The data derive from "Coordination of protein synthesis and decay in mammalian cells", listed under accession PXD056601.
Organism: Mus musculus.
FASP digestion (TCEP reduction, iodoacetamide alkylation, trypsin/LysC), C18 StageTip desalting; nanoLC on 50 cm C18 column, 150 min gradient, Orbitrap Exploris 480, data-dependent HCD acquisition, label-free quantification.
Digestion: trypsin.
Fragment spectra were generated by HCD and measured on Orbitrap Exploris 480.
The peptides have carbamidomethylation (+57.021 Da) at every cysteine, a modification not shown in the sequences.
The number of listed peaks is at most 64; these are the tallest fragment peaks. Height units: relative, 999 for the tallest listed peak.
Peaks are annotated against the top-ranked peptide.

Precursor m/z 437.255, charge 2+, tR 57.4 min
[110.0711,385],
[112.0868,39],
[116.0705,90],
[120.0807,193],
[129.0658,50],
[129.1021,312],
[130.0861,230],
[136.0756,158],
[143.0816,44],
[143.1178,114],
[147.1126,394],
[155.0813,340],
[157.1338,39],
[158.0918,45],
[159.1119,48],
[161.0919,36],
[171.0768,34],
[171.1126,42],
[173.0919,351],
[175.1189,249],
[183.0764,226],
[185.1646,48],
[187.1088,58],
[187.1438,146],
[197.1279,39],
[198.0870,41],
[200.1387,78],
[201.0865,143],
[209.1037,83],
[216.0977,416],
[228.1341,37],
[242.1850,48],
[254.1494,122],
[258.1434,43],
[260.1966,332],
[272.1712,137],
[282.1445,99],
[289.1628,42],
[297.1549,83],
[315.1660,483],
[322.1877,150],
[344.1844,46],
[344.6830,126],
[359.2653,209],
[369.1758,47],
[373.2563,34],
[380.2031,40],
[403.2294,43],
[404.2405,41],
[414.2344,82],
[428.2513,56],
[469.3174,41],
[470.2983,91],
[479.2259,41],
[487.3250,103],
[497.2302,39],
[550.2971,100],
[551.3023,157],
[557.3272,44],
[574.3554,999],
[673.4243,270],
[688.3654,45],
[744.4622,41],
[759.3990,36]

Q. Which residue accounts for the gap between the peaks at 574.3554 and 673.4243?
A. Observed 99.0689, residue mass 99.0684, matched to valine (V).

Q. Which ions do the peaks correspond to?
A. {"y1-H2O": 129.1021, "y1-NH3": 130.0861, "int(AV-CO)": 143.1178, "y1": 147.1126, "int(VS-CO)": 159.1119, "int(AV)": 171.1126, "a2": 173.0919, "b2-H2O": 183.0764, "int(VS)": 187.1088, "int(SQ-H2O)": 198.0870, "int(QV-CO)": 200.1387, "b2": 201.0865, "int(SQ)": 216.0977, "int(QV)": 228.1341, "y2-H2O": 242.1850, "int(AVS)": 258.1434, "y2": 260.1966, "b3-H2O": 282.1445, "int(VSQ-H2O)": 297.1549, "int(VSQ)": 315.1660, "y3": 359.2653, "b4-H2O": 369.1758, "int(VSQV)": 414.2344, "prec-H2O++": 428.2513, "y4-NH3": 470.2983, "y4": 487.3250, "b5-H2O": 497.2302, "y5-NH3": 557.3272, "y5": 574.3554, "y6": 673.4243, "y7": 744.4622}

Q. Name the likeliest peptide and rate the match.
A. EAVSQVLK
Estimated probability: 99%

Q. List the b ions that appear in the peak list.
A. b2.

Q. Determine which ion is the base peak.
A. The annotation at m/z 574.3554 is y5, which stands for the last 5 residues (SQVLK), charge 1+.

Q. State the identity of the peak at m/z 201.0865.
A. m/z: 201.0865 | Ion: b2 | Description: the first 2 residues (EA), charge 1+

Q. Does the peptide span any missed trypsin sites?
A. No missed cleavages.